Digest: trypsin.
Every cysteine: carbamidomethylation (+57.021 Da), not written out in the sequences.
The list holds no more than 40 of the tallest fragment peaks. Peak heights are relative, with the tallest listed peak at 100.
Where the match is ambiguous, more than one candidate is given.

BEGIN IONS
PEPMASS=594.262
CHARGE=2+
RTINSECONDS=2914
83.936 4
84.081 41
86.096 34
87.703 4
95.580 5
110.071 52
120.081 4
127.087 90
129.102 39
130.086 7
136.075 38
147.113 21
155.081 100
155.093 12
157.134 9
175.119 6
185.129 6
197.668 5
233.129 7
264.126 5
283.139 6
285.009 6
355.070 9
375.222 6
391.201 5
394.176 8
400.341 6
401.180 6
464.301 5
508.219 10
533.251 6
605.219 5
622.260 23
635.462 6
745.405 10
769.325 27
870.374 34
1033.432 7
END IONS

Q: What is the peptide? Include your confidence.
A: GPYTFNNCSK 0.99

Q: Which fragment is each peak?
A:
m/z 84.081: imm. K-NH3
m/z 120.081: imm. F
m/z 127.087: a2
m/z 129.102: y1-H2O
m/z 130.086: y1-NH3
m/z 136.075: imm. Y
m/z 147.113: y1
m/z 155.081: b2
m/z 394.176: y3
m/z 401.180: b4-H2O
m/z 508.219: y4
m/z 622.260: y5
m/z 769.325: y6
m/z 870.374: y7
m/z 1033.432: y8

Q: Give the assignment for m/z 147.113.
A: m/z 147.113 is due to y1, that is, the last residue (K), charge 1+.

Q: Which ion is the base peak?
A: Peak at m/z 155.081, assigned b2: the first 2 residues (GP), charge 1+.

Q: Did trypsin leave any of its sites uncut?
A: The peptide contains none.